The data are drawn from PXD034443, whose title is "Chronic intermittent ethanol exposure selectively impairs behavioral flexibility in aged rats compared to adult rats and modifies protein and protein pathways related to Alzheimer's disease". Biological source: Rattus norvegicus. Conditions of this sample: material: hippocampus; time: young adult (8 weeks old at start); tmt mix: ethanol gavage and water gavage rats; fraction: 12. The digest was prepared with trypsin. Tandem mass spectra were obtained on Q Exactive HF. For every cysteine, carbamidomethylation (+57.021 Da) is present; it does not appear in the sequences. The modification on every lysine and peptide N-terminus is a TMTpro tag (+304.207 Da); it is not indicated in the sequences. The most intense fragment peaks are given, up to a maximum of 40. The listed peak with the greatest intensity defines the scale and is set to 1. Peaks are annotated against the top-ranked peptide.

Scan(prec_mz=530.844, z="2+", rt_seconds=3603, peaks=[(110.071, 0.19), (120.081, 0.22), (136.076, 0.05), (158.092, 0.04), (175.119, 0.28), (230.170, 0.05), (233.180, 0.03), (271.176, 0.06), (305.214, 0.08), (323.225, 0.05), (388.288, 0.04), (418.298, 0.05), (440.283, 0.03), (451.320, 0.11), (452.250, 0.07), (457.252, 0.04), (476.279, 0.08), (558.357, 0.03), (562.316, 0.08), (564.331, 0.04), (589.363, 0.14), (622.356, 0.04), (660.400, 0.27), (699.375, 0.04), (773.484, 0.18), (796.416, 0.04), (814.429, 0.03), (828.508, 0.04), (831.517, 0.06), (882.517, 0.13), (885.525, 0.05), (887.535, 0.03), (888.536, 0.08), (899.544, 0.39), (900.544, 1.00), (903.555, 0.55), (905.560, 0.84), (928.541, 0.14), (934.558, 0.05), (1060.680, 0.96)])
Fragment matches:
- y(1)-NH3, 158.09
- y(1), 175.12
- y(2)-NH3, 271.18
- tag ion, 305.21
- b(2), 476.28
- b(3), 589.36
- b(4), 660.40
- b(5), 773.48
- p, 1060.68
Peptide call: GNLALLR, toss-up or GNLAIIR, toss-up
I/L variants: identical fragment masses.
Precursor neutral mass: 1059.673 Da